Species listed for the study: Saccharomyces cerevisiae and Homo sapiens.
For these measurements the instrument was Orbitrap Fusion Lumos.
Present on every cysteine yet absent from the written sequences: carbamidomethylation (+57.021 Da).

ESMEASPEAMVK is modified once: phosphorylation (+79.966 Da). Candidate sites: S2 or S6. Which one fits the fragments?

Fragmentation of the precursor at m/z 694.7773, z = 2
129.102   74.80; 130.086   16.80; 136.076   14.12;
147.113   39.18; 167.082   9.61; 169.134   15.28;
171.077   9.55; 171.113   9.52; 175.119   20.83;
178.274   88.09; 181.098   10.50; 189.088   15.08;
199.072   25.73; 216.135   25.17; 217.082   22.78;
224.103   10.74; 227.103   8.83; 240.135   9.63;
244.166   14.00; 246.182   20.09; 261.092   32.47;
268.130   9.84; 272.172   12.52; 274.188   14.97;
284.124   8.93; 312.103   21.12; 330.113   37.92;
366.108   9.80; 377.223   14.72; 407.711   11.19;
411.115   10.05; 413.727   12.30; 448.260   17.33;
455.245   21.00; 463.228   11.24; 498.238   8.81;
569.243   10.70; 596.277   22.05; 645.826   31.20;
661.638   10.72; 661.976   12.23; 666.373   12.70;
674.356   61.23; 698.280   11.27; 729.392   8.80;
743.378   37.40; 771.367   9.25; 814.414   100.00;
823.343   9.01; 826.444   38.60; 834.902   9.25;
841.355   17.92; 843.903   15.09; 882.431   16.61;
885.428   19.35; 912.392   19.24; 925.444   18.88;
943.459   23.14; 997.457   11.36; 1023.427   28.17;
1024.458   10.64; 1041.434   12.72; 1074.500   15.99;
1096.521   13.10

It is on S6, making the peptide ESMEAS(ph)PEAMVK. Ion(s) b2 at 217.082, y7 at 841.355 and y8 at 912.392: match for S6, no match for S2.

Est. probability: 0.99
Fragment annotation: y1-H2O at 129.102 | y1-NH3 at 130.086 | y1 at 147.113 | a2 at 189.088 | b2-H2O at 199.072 | b2 at 217.082 | PE internal at 227.103 | y2 at 246.182 | ME internal at 261.092 | b3-H2O at 330.113 | y3 at 377.223 | y8-H3PO4 2+ at 407.711 | y4 at 448.260 | y6 at 674.356 | y7-H3PO4 at 743.378 | y8-H3PO4 at 814.414 | y7-H2O at 823.343 | y7 at 841.355 | y8 at 912.392 | y9-H3PO4 at 943.459 | y9-H2O at 1023.427 | y9 at 1041.434 | y10-H3PO4 at 1074.500